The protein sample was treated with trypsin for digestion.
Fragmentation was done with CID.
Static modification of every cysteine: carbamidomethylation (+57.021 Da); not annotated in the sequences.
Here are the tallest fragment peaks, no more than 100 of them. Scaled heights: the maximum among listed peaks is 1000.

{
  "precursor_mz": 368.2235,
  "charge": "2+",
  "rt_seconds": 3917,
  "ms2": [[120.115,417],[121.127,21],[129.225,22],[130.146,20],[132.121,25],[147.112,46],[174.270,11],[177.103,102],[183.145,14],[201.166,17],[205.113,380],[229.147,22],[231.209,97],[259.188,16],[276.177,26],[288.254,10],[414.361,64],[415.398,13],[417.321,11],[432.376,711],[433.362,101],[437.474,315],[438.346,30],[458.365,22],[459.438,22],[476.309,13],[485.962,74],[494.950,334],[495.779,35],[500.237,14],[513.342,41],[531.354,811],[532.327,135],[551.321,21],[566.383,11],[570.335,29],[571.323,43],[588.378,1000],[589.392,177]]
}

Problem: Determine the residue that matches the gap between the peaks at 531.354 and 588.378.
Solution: The difference is 57.024, which corresponds to glycine (G), residue mass 57.021.

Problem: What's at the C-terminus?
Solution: Lysine, i.e. K.

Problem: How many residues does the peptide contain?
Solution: The peptide has 7 residues.

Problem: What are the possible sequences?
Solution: FGVATLK
ID confidence: 95%
Also possible: nothing close

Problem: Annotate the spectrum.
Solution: 147.112 is y1 | 177.103 is a2 | 276.177 is a3 | 513.342 is y5-H2O | 531.354 is y5 | 571.323 is b6-H2O | 588.378 is y6

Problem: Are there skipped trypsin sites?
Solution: No missed cleavages.